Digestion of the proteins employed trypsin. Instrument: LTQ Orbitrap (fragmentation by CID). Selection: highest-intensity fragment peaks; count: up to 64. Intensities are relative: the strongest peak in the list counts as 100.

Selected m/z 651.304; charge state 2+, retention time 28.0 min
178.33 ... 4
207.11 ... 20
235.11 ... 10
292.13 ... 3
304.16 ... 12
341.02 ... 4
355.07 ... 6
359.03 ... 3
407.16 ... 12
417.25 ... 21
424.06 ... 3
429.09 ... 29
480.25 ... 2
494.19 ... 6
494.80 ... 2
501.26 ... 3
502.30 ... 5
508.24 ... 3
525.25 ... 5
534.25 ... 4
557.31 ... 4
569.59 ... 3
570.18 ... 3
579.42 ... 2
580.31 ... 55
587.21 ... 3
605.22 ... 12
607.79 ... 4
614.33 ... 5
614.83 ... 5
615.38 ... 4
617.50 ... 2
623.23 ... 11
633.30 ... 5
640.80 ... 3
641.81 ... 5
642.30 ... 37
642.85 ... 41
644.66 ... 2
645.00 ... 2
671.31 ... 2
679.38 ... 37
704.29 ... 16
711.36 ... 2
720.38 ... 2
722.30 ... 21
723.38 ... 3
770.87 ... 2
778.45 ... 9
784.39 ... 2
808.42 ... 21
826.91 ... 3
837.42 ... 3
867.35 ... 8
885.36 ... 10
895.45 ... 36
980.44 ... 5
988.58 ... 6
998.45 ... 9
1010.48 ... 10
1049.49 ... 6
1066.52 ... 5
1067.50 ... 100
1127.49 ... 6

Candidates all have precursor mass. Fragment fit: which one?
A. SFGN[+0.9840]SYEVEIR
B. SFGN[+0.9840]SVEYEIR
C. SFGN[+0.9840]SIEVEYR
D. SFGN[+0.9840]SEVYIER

SFGN[+0.9840]SEVYIER, listed as D.

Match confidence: near certain
Assignments:
207.11: a2
235.11: b2
292.13: b3
304.16: y2
407.16: b4
417.25: y3
494.19: b5
525.25: y9-H2O^2+
534.25: y9^2+
580.31: y4
605.22: b6-H2O
607.79: y10^2+
623.23: b6
642.30: prec-H2O^2+
679.38: y5
704.29: b7-H2O
722.30: b7
808.42: y6
867.35: b8-H2O
885.36: b8
895.45: y7
980.44: b9-H2O
998.45: b9
1010.48: y8
1049.49: y9-H2O
1067.50: y9
1127.49: b10